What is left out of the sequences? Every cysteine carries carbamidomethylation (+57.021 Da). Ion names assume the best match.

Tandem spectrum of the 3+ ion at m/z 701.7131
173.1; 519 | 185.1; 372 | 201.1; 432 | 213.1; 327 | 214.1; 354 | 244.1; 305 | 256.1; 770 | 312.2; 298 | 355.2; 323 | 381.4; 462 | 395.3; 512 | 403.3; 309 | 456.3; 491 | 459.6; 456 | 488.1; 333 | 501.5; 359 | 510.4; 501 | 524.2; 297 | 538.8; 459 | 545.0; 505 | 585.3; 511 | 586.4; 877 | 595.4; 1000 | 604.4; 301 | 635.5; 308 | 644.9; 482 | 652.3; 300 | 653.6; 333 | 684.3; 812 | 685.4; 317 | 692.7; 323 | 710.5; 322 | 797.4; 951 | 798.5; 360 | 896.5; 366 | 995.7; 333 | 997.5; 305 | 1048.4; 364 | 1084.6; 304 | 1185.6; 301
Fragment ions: 256.1 (y2); 355.2 (y3); 456.3 (y4); 585.3 (y5); 684.3 (y6); 797.4 (y7); 896.5 (y8); 997.5 (y9); 1084.6 (y10); 1185.6 (y11); 995.7 (y19(2+)); 201.1 (b2); 652.3 (b7); 395.3 (b8(2+)); 459.6 (b9(2+)); 510.4 (b10(2+)); 604.4 (b12(2+)); 403.3 (b12(3+)); 710.5 (b14(2+)); 173.1 (a2); 685.4 (y6 iso1); 798.5 (y7 iso1)
Sequence: LSGGHSLHETSTVLVETVTK[Label:13C(6)15N(2)] [99%]
Modifications: a heavy SILAC label on K20 | Precursor mass error: +3.6 ppm | Share of listed intensity explained: 56% | From protein: Filamin-C (FLNC, Q14315) | Protein positions: 2597-2616 | Organism: Homo sapiens | Measured neutral mass: 2102.117 Da | Order not fixed by the main ion series: G3-L7, T19-K20

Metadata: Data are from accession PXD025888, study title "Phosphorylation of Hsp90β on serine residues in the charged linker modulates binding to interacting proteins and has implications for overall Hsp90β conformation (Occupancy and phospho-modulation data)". Derived from Homo sapiens. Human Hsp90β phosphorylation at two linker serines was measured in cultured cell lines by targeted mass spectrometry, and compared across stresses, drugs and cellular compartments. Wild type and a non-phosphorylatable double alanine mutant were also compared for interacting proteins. The instrument was Orbitrap Fusion. Low-resolution MS/MS; allow 0.5 m/z on fragment masses.